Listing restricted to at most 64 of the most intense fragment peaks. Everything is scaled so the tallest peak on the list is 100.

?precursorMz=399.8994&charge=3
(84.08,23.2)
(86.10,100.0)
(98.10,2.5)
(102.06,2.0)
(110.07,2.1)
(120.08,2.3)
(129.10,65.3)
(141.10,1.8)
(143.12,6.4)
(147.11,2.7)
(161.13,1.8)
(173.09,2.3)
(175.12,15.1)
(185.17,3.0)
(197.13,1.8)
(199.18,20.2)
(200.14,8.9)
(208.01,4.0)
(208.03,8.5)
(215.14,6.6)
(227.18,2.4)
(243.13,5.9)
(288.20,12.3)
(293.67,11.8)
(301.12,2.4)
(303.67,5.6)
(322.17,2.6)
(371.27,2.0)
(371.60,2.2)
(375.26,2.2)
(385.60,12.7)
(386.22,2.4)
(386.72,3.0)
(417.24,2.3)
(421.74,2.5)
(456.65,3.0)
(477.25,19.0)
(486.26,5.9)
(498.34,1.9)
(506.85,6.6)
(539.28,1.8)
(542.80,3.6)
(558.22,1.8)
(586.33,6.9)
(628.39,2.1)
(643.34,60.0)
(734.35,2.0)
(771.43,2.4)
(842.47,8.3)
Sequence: LIEAKPEELR [low] / IIEAKPEELR [low]
The sequence fits with Ile and with Leu.
Annotation for the first candidate: 84.08 -> immonium K-17 | 86.10 -> immonium L/I | 102.06 -> immonium E | 175.12 -> y1 | 199.18 -> a2 | 200.14 -> int(AK) | 215.14 -> int(IE-28) | 227.18 -> b2 | 243.13 -> int(IE) | 288.20 -> y2 | 322.17 -> y5(2+) | 386.22 -> y6(2+) | 417.24 -> y3 | 421.74 -> y7(2+) | 477.25 -> y8-18(2+) | 486.26 -> y8(2+) | 542.80 -> y9(2+) | 643.34 -> y5 | 771.43 -> y6 | 842.47 -> y7

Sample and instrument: Sample source (organism): Burkholderia sp. H5.7(2011). Sample conditions: strain: SRS-46; genome: SAMN08567954; material: cells; treatment: uranyl nitrate; dose: 1000 µM uranium; time: 1 day; medium: 4 M medium with 0.04% yeast extract. Proteins were proteolysed with trypsin. The instrument was Q Exactive.